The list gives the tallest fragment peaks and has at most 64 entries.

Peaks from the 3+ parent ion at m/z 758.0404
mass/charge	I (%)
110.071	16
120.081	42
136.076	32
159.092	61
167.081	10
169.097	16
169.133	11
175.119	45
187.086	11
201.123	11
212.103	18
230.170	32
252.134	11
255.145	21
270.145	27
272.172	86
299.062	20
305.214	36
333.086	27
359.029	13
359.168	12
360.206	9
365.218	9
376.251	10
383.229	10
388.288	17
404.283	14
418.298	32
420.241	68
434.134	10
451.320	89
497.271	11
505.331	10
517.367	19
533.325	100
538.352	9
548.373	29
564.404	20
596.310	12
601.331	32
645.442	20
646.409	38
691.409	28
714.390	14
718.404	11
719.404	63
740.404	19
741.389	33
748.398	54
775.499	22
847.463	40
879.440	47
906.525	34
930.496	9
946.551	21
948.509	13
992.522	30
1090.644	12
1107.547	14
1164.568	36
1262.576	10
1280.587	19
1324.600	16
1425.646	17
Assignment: (+304.21)-DLWQTC(+57.02)GDLMFSLEPR
ID confidence: 99%
Order not shown by the fragments: S12-E14
Assignments: 120.081 (immonium F); 159.092 (immonium W); 175.119 (y1+); 201.123 (int. SL); 255.145 (y2-NH3+); 272.172 (y2+); 305.214 (tag ion); 333.086 (int. C(+57.02)GD); 420.241 (b1+); 434.134 (int. TC(+57.02)GD); 497.271 (y4-NH3+); 505.331 (a2+); 533.325 (b2+); 601.331 (y5+); 691.409 (a3+); 719.404 (b3+); 748.398 (y6+); 847.463 (b4+); 879.440 (y7+); 930.496 (b5-H2O+); 948.509 (b5+); 992.522 (y8+); 1107.547 (y9+); 1164.568 (y10+); 1262.576 (b8-H2O+); 1280.587 (b8+); 1324.600 (y11+); 1425.646 (y12+)

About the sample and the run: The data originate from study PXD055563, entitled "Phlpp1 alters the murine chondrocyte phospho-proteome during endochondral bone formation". Species of origin: Mus musculus. Experimental condition: material: chondrocytes; extract: total protein (unenriched); fraction: 06. Digestion of the proteins employed trypsin. The instrument in this experiment was Orbitrap Fusion Lumos.